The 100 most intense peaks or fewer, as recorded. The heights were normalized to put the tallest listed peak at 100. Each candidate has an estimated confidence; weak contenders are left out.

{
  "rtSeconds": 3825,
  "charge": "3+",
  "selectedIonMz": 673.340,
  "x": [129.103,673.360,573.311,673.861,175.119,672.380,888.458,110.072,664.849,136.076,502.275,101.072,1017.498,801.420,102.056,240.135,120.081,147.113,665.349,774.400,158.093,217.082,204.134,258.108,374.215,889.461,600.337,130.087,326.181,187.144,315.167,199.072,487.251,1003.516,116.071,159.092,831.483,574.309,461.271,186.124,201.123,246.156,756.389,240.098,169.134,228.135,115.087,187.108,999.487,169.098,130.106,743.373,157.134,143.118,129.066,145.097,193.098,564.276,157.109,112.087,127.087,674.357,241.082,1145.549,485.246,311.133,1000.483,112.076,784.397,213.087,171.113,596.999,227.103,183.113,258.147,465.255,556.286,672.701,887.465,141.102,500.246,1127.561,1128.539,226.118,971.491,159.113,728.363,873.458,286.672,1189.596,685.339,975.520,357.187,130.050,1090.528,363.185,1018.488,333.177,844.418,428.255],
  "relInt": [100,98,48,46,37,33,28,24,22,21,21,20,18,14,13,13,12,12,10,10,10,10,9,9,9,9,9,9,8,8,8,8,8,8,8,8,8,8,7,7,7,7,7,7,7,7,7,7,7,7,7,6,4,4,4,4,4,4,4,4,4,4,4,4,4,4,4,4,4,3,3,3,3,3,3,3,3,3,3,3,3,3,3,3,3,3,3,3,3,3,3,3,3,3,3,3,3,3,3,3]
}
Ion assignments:
101.072,Imm-Q
102.056,Imm-E
112.087,Imm-R-NH3
145.097,a2
157.109,y1-H2O
158.093,y1-NH3
175.119,y1
246.156,y2
315.167,int AKD
357.187,y3-NH3
374.215,y3
485.246,y4-NH3
487.251,b5
500.246,y9-H2O(2+)
502.275,y4
556.286,y5-NH3
564.276,y10-H2O(2+)
573.311,y5
574.309,y5 isotope
600.337,b6
756.389,b8-H2O
774.400,b8
784.397,y7-NH3
801.420,y7
888.458,y8
889.461,y8 isotope
999.487,y9-H2O
1000.483,y9-H2O isotope
1017.498,y9
1128.539,y10-NH3
1145.549,y10
Putative peptide: TAKDALSSVQESQ(+0.98)VAQQAR [99%]
Mods: deamidation on Q13
Formula: C82H140N26O33
Monoisotopic mass: 2017.0076 Da
From protein: Apolipoprotein C-III (APOC3, P02656)
Neutral mass: 2016.998 Da
Order taken from the database: T1-A5, Q13-V14

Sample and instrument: Origin (species): Homo sapiens. The sample: material: peripheral blood mononuclear cells; treatment: inflammatory stimulation; extract: cytoplasmic protein fraction; method: Q Exactive, shotgun LC-MS/MS. Proteins were subjected to digestion with trypsin. The peptide ions were fragmented by HCD.